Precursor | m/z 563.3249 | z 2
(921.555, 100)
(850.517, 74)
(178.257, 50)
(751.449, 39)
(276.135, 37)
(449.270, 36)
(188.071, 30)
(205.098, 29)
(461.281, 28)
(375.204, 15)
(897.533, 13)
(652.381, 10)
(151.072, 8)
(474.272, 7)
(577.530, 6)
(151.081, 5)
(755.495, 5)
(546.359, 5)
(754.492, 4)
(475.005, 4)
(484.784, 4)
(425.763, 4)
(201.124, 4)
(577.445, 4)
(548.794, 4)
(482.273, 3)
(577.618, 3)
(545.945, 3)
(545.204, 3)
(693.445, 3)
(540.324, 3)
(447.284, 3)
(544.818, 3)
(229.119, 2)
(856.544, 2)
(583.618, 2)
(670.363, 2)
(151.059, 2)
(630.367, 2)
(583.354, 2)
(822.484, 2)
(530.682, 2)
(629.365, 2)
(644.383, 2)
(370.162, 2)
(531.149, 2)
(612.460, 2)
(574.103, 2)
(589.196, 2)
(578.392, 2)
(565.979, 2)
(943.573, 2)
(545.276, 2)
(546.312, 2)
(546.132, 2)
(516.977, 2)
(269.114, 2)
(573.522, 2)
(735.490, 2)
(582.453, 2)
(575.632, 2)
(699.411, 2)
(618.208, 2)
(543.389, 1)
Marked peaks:
205.098 → y1 +W
276.135 → y2 +A
375.204 → y3 +V
474.272 → y4 +V
644.383 → y6 +GL
897.533 → y8 +PR
449.270 → y8(2+)
229.119 → b2 +DL
482.273 → b4 +PR
652.381 → b6 +GL
751.449 → b7 +V
850.517 → b8 +V
425.763 → b8(2+)
921.555 → b9 +A
461.281 → b9(2+)
201.124 → a2
Suggested sequence: DLPRGLVVAW (99%)
PTMs: none; Precursor error: +0.9 ppm; Cleavages seen: 6 of 9; Protein's organism: Homo sapiens; Measured neutral mass: 1124.635 Da

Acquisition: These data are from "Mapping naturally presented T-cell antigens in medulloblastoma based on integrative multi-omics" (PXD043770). Species sampled: Homo sapiens. The sample: material: brain tumor tissue; clinical group: medulloblastoma; extract: HLA class I immunoprecipitation (W6/32). No protease step here; the peptides were measured undigested. The mass spectrometer used was Orbitrap Fusion Lumos, with CID as the fragmentation method.